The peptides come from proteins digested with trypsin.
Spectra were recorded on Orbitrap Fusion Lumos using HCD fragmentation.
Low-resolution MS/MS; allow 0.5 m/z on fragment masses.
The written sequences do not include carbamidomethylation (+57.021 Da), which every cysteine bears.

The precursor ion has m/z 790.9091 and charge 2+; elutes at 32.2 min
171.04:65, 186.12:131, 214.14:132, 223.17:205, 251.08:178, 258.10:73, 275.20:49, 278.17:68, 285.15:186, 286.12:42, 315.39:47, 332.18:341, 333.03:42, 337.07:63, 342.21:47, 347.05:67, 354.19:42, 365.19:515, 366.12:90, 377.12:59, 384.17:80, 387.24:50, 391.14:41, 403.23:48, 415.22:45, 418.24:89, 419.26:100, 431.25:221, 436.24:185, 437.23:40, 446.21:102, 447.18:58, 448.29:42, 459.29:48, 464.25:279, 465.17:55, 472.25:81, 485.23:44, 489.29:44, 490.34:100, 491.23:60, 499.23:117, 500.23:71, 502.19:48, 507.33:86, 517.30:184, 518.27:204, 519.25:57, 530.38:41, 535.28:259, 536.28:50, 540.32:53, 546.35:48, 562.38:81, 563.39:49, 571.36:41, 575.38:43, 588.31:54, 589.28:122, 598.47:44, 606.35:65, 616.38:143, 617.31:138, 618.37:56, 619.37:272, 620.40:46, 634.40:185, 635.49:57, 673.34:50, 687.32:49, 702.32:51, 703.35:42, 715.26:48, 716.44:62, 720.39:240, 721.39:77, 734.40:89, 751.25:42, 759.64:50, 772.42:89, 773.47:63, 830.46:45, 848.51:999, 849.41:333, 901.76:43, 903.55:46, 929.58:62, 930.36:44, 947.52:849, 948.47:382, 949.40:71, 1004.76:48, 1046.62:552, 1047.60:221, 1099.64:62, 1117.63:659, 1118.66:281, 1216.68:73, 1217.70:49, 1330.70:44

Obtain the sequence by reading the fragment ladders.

From precursor m/z 790.9091 and charge 2+, the neutral mass comes to 1579.804 Da.

Series: y; read from: C-terminus; start: water plus a proton (19.018):
y2 275.20: +256.18 = a mass that would fit K/Q + K/Q
y3 332.18: +56.98 = G
y4 431.25: +99.07 = V
y5 562.38: +131.13 = M
y6 619.37: +56.99 = G
y7 720.39: +101.02 = T
y ion 848.51: +128.12 = a gap (could be K/Q, or A + G, in either order)
y ion 947.52: +99.01 = V
y ion 1046.62: +99.10 = V
y ion 1117.63: +71.01 = A
y ion 1216.68: +99.05 = V
y ion 1330.70: +114.02 = N
From the last y ion up to MH+: 250.11 = a gap (could be H + L/I, or S + Y, in either order)

We read the b series from the N-terminus, starting from a proton (1.007):
b2 251.08: +250.07 = a gap (could be H + L/I, or S + Y, in either order)
b3 365.19: +114.11 = N
b4 464.25: +99.06 = V
b5 535.28: +71.03 = A
b6 634.40: +99.12 = V

What the steps support is {250.07}NVAVV{128.12}TGMVG{256.18}; they leave the rest open.

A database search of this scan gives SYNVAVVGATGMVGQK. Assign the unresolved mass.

- SY: calculated 250.095, observed 250.07
- GA: calculated 128.059, observed 128.12
- QK: calculated 256.154, observed 256.18
Peptide mass: 1579.803 Da (calculated).

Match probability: 99%
Peak labels: 223.17 [a2]; 251.08 [b2]; 258.10 [y2-NH3]; 275.20 [y2]; 332.18 [y3]; 365.19 [b3]; 366.12 [b3 isotope]; 431.25 [y4]; 436.24 [a4]; 446.21 [b4-H2O]; 464.25 [b4]; 465.17 [b4 isotope]; 507.33 [a5]; 517.30 [b5-H2O]; 518.27 [b5-NH3]; 519.25 [b5-NH3 isotope]; 535.28 [b5]; 536.28 [b5 isotope]; 562.38 [y5]; 606.35 [a6]; 616.38 [b6-H2O]; 619.37 [y6]; 620.40 [y6 isotope]; 634.40 [b6]; 635.49 [b6 isotope]; 702.32 [y7-H2O]; 716.44 [b7-NH3]; 720.39 [y7]; 721.39 [y7 isotope]; 772.42 [b8-H2O]; 830.46 [y9-H2O]; 848.51 [y9]; 849.41 [y9 isotope]; 929.58 [y10-H2O]; 947.52 [y10]; 948.47 [y10 isotope]; 1046.62 [y11]; 1047.60 [y11 isotope]; 1099.64 [y12-H2O]; 1117.63 [y12]; 1118.66 [y12 isotope]; 1216.68 [y13]; 1217.70 [y13 isotope]; 1330.70 [y14]